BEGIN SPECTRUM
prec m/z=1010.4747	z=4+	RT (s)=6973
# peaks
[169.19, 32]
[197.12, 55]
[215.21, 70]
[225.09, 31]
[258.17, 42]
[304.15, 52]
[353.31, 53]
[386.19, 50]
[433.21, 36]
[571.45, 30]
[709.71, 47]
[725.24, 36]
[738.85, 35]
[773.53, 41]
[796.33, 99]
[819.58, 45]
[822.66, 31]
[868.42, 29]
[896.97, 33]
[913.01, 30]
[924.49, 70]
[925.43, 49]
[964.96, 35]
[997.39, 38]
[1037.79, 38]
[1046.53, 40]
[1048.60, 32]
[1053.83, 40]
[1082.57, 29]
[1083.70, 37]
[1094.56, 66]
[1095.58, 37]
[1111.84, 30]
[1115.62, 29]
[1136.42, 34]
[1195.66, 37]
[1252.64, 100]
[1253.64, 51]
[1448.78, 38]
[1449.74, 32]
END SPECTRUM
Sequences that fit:
1. EIQEALS[Phospho]EKPTREPT[Phospho]PS[Phospho]VKTEPVGTGLQSYLEER (20%)
2. EIQEALS[Phospho]EKPT[Phospho]REPT[Phospho]PSVKTEPVGTGLQSYLEER (15%)
3. EIQEALSEKPT[Phospho]REPT[Phospho]PS[Phospho]VKTEPVGTGLQSYLEER (10%)
4. EIQEALS[Phospho]EKPTREPT[Phospho]PSVKT[Phospho]EPVGTGLQSYLEER (10%)
These differ only in where the modification sits.
Precursor neutral mass: 4037.870 Da
Matched peaks for the leading candidate:
| m/z | ion |
|---|---|
| 215.21 | a2 |
| 304.15 | y2 |
| 433.21 | y3 |
| 571.45 | b5 |
| 796.33 | y6 |
| 896.97 | b22³⁺ |
| 913.01 | y24-H3PO4³⁺ |
| 924.49 | y7 |
| 925.43 | y7 M+1 |
| 1094.56 | y9 |
| 1095.58 | y9 M+1 |
| 1195.66 | y10 |
| 1252.64 | y11 |
| 1253.64 | y11 M+1 |
| 1448.78 | y13 |
| 1449.74 | y13 M+1 |

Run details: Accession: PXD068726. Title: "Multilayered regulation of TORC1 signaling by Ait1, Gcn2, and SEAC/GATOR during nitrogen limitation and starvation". The sample was sourced from Saccharomyces cerevisiae. Protein cleavage by trypsin. Instrument = Orbitrap Fusion Lumos. The fragment scans are low resolution (about ±0.5 m/z).